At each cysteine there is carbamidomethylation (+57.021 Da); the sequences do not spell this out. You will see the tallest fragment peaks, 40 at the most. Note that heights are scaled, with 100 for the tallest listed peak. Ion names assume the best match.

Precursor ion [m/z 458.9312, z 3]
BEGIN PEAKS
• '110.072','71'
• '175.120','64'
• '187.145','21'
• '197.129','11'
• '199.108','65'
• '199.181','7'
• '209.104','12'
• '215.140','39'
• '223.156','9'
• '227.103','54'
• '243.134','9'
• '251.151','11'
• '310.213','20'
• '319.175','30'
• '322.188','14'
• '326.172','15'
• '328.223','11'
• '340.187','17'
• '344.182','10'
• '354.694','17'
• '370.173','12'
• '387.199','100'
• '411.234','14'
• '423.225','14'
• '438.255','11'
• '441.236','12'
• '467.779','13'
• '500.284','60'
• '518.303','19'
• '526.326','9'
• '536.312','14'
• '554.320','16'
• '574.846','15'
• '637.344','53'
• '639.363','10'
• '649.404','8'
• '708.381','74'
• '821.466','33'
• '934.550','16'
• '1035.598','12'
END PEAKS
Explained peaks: 387.199 y3; 708.381 y6; 110.072 H immonium; 199.108 a2; 175.120 y1; 500.284 y4; 227.103 b2; 637.344 y5; 215.140 internal-LT; 821.466 y7; 319.175 y5++; 187.145 internal-LT-CO; 310.213 internal-LTL-H2O; 518.303 y9++; 340.187 b3; 354.694 y6++; 554.320 b5; 934.550 y8; 574.846 y10++; 326.172 internal-LPD; 536.312 b5-H2O; 411.234 y7++; 423.225 b4-H2O; 322.188 internal-IAH; 467.779 y8++; 1035.598 y9; 441.236 b4; 370.173 y3-NH3; 209.104 internal-AH; 197.129 internal-LT-H2O; 251.151 internal-HL; 328.223 internal-LTL; 438.255 b8++; 344.182 internal-ELT; 639.363 y11++; 526.326 a5; 223.156 internal-HL-CO; 243.134 internal-EL
Proposed peptides:
1. PELTLIAHLPDR | firm, 99%
PTMs: none | Mass error: +3.7 ppm | Matched intensity: 99% | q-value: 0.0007 | Source protein: Phosphoenolpyruvate carboxykinase, cytosolic [GTP] (PCK1, P35558) | Residues: 214-225 | Species: Homo sapiens

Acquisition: The sample derives from Homo sapiens. Digestion protease: trypsin. Fragmentation by HCD; spectra measured on Q Exactive.